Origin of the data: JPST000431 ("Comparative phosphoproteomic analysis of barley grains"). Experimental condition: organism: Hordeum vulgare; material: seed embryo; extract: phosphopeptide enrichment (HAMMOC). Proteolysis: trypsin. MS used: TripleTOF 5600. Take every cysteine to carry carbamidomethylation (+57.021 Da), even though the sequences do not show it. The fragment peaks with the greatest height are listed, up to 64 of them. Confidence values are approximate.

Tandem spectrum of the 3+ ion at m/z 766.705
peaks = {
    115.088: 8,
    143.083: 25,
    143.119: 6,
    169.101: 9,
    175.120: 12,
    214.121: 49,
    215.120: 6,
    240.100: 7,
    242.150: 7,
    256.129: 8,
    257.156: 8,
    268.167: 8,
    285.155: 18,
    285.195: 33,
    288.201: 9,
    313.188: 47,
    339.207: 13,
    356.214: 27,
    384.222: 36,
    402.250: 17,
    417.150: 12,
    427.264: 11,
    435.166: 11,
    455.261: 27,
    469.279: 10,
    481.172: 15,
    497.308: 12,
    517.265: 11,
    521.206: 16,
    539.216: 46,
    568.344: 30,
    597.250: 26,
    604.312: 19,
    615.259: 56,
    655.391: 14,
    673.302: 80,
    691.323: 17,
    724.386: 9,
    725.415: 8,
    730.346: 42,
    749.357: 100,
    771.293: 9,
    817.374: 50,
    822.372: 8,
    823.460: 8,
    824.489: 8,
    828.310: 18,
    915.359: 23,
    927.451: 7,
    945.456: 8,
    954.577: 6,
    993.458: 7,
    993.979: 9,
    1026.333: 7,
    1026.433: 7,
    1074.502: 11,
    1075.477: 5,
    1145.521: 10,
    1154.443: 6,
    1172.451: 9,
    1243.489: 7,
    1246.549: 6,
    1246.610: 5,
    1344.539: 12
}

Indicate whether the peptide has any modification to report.
Yes, modified as follows: phosphorylation on S18.

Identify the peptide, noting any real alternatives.
  AAAVAALSSVLTAEQSGS(+79.97)SDNLR (confidence 90%)
  AAAVAALSSVLTAEQSGSS(+79.97)DNLR (confidence 10%)
Too few site-determining ions to place the modification firmly.

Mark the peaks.
175.120 = y(1); 288.201 = y(2); 402.250 = y(3); 517.265 = y(4); 604.312 = y(5); 771.293 = y(6); 828.310 = y(7); 915.359 = y(8); 1172.451 = y(10); 1243.489 = y(11); 1344.539 = y(12); 822.372 = y(15)²⁺; 993.458 = y(19)²⁺; 143.083 = b(2); 214.121 = b(3); 313.188 = b(4); 384.222 = b(5); 455.261 = b(6); 568.344 = b(7); 954.577 = b(11); 730.346 = y(7)-H3PO4; 817.374 = y(8)-H3PO4; 945.456 = y(9)-H3PO4; 1074.502 = y(10)-H3PO4; 1154.443 = y(10)-H2O; 1145.521 = y(11)-H3PO4; 1246.549 = y(12)-H3PO4; 724.386 = b(9)-H2O; 823.460 = b(10)-H2O; 115.088 = a(2); 427.264 = a(6); 242.150 = internal AAV

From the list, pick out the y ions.
y1, y2, y3, y4, y5, y6, y7, y8, y10, y11, y12, y15 and y19.

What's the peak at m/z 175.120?
m/z 175.120: y(1), the last residue (R), charge 1+.

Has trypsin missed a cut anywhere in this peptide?
Missed cleavages: none.

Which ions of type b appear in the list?
b2, b3, b4, b5, b6, b7 and b11.